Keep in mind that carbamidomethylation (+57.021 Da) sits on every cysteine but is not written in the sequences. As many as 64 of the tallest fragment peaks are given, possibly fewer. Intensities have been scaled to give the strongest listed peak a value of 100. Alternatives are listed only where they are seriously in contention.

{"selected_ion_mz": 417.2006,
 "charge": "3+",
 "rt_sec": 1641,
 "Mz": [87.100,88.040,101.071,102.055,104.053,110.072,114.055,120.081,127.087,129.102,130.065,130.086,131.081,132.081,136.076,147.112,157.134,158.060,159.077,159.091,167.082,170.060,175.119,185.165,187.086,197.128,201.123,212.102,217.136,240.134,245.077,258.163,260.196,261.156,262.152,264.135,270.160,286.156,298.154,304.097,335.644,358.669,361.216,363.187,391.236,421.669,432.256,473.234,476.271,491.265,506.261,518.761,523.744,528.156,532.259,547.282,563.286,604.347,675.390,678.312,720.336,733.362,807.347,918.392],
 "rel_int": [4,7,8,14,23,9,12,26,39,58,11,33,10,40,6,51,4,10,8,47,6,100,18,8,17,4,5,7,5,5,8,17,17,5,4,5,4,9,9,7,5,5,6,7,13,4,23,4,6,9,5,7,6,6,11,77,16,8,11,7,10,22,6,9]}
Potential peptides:
- WKQEDGDMLK 99%
Modified residues: none; Calculated mass: 1248.5809 Da; Error: -0.7 ppm; Bond coverage: 8 of 9; Order not fixed by the main ion series: K2-Q3
Assignments:
129.102 → y1-18
147.112 → y1
159.091 → immonium W
130.086 → y1-17
104.053 → immonium M
260.196 → y2
563.286 → y5
102.055 → immonium E
391.236 → y3
532.259 → y9^2
298.154 → b2-17
918.392 → y8-17
101.071 → immonium Q
678.312 → y6
88.040 → immonium D
304.097 → int(GDM)
523.744 → y9-17^2
807.347 → y7
335.644 → b5-17^2
506.261 → y4
421.669 → b7-17^2

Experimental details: The sample derives from Toxoplasma gondii GT1. Cleavage enzyme: trypsin. Which instrument? Q Exactive Plus.